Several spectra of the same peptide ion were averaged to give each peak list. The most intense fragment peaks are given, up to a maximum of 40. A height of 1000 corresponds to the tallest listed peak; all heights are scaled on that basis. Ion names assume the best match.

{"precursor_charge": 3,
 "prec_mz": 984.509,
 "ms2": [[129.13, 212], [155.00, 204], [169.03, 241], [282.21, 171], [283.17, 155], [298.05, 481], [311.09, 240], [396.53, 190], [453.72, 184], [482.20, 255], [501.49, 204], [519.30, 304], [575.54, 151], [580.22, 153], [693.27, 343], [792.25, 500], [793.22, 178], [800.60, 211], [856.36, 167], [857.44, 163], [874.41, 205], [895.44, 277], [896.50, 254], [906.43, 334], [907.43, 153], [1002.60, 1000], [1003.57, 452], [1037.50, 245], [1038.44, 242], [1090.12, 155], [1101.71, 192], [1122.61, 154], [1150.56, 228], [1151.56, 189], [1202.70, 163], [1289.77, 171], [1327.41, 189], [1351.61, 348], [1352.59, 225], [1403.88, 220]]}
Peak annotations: 1002.60 [y9]; 1101.71 [y10 +V]; 1202.70 [y11 +T]; 1289.77 [y12 +S]; 1403.88 [y13 +N]; 800.60 [y15^2+ +PV]; 298.05 [b2 +HC[+57.0215]]; 580.22 [b5 +PNA]; 693.27 [b6 +L]; 792.25 [b7 +V]; 906.43 [b8 +N]; 453.72 [b8^2+]; 1037.50 [b9 +M]; 519.30 [b9^2+]; 1150.56 [b10 +I]; 129.13 [y1-H2O]; 1122.61 [a10]; 793.22 [b7 M+1]; 907.43 [b8 M+1]; 1003.57 [y9 M+1]
Suggested sequence: HC[+57.0215]PNALVNMISN[+0.9840]PVNSTVPIAAEVFKK (tentative) / HC[+57.0215]PNALVN[+0.9840]MISNPVNSTVPIAAEVFKK (doubtful) / HC[+57.0215]PNALVNMISNPVN[+0.9840]STVPIAAEVFKK (doubtful)
Positional isomers that this scan does not fully resolve.

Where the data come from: Organism(s): Zea mays. Spectra were acquired by HCD fragmentation. MS2 resolution: low (0.5 m/z tolerance).